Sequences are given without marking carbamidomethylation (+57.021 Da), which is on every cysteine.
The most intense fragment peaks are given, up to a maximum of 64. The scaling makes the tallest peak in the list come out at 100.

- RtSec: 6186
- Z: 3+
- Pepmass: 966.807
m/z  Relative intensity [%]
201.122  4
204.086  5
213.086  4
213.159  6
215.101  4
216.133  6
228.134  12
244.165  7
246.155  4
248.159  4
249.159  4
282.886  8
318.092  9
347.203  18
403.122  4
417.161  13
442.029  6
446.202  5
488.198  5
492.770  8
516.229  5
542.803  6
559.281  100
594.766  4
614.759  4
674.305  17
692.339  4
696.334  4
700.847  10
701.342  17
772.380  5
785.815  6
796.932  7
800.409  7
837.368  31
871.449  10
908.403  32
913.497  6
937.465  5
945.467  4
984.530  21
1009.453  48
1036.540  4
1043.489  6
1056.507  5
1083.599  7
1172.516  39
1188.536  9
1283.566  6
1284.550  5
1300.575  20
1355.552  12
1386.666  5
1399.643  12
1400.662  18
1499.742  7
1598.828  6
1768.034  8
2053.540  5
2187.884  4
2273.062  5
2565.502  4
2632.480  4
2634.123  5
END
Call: LVSKQEDLAVDSDVVQYTAYDPDTAR, very strong, 99%
Modifications: none
Backbone bonds with an ion: 16 of 25
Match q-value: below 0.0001
From protein: Cadherin-1 (CDH1, A0A0E3DBY0)
Protein's organism: Sparus aurata
Residues whose order the peaks leave open: L1-V2, S3-D7, D11-D13, P22-D23, A25-R26
What each peak is:
- int. DP, 213.086
- b2, 213.159
- int. VD, 215.101
- int. SK, 216.133
- int. VQ, 228.134
- y2, 246.155
- int. DSD, 318.092
- y3, 347.203
- int. VDSD, 417.161
- b9^2, 492.770
- y5, 559.281
- y6, 674.305
- b13-NH3^2, 692.339
- b13^2, 700.847
- b7, 800.409
- y7, 837.368
- y8, 908.403
- b8, 913.497
- b17^2, 945.467
- b9, 984.530
- y9, 1009.453
- b10, 1083.599
- y10, 1172.516
- y11, 1300.575
- y12, 1399.643
- b14, 1499.742
- b15, 1598.828

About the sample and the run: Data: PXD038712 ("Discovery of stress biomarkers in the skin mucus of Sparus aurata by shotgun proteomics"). The origin of the sample is Sparus aurata. Recorded for this sample: material: skin mucus; treatment: hypoxia. Digested with trypsin. MS instrument: Q Exactive.